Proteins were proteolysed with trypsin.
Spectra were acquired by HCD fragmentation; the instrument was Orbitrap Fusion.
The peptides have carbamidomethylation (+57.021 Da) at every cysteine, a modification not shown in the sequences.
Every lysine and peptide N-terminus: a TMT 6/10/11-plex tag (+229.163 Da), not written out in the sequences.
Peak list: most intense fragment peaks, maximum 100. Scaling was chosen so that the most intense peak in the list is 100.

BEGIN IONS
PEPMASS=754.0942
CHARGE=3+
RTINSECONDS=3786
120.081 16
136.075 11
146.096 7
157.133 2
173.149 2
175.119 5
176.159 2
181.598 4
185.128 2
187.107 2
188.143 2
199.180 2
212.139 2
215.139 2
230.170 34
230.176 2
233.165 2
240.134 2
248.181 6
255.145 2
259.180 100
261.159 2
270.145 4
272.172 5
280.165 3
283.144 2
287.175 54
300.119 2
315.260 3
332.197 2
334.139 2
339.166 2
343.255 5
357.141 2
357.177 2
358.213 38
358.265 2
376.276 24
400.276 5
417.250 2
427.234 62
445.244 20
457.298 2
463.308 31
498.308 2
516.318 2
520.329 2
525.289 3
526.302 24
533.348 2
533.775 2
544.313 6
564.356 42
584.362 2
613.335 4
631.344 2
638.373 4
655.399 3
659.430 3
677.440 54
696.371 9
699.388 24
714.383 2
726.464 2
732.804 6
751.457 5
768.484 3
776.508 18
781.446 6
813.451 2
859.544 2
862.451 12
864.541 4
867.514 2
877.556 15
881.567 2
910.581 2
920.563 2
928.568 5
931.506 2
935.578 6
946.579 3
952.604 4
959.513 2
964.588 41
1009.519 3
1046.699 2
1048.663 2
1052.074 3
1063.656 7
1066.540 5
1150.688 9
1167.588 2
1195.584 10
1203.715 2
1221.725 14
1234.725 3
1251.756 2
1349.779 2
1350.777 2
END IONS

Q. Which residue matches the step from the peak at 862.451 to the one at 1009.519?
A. Here the gap is 147.068, a match for phenylalanine (F) with its residue mass of 147.068.

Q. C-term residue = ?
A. Arginine, i.e. R.

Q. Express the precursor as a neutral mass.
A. The expression (m/z − 1.00728) × 3 evaluates to 2259.261 Da.

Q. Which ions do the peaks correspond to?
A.
mz,ion
175.119,y1 +R
272.172,y2 +P
655.399,y5 +LNR
768.484,y6 +L
881.567,y7 +L
952.604,y8 +A
533.348,y9^2+ +I
1251.756,y11 +GE
781.446,y13^2+ +YF
959.513,y17^2+
343.255,b1 +L
400.276,b2 +G
584.362,b4 +PS
699.388,b5 +D
862.451,b6 +Y
1009.519,b7 +F
1066.540,b8 +G
1195.584,b9 +E
255.145,y2-17
525.289,y4-17
638.373,y5-17
751.457,y6-17
864.541,y7-17
935.578,y8-17
1048.663,y9-17
1234.725,y11-17
315.260,a1
1167.588,a9
120.081,F immonium
136.075,Y immonium
230.170,intact tag

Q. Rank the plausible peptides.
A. LGPSDYFGEIALLLNRPR [0.99]

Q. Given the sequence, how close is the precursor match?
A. +1.3 ppm, based on a calculated m/z of 754.0932.

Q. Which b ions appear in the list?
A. b1, b2, b4, b5, b6, b7, b8 and b9.